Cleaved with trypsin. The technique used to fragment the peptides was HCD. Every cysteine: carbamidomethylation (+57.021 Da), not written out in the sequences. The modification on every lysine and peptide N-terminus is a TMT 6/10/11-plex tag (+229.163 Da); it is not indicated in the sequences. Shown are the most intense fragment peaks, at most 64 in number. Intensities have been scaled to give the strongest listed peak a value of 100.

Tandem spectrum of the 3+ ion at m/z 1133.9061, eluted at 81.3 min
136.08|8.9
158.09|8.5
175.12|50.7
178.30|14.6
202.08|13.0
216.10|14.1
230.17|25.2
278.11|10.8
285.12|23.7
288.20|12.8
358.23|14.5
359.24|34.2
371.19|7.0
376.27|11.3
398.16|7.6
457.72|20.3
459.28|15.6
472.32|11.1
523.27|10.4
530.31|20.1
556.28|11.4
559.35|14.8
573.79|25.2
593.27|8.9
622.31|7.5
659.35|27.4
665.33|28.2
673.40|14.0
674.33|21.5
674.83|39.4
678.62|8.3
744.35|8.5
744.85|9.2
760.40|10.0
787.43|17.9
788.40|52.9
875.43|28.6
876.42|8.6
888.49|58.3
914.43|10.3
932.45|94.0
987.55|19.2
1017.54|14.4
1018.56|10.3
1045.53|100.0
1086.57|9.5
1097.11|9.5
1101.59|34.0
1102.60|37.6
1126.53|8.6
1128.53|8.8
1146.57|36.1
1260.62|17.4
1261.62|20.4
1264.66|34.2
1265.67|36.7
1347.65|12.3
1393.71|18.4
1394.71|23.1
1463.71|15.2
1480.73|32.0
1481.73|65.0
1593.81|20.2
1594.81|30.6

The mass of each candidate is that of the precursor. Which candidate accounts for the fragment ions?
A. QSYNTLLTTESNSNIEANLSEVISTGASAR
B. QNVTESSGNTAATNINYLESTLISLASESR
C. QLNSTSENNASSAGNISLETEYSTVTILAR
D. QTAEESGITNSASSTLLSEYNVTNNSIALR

Answer: D (QTAEESGITNSASSTLLSEYNVTNNSIALR). Matching the b and y ions to the spectrum gives 2 for A, 3 for B, 4 for C and 25 for D.

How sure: very strong
Assignments:
  175.12 y1
  288.20 y2
  359.24 y3
  472.32 y4
  559.35 y5
  673.40 y6
  787.43 y7
  888.49 y8
  987.55 y9
  1101.59 y10
  1264.66 y11
  1393.71 y12
  1480.73 y13
  1593.81 y14
  358.23 b1
  459.28 b2
  530.31 b3
  659.35 b4
  788.40 b5
  875.43 b6
  932.45 b7
  1045.53 b8
  1146.57 b9
  1260.62 b10
  1347.65 b11
  158.09 y1-NH3
  1463.71 y13-NH3
  914.43 b7-H2O
  760.40 a5
  1017.54 a8
  202.08 internal NS
  216.10 internal TN
  278.11 internal YN
  136.08 Y immonium
  230.17 intact tag
  1102.60 y10 M+1
  1261.62 b10 M+1
  1265.67 y11 M+1
  1394.71 y12 M+1
  1594.81 y14 M+1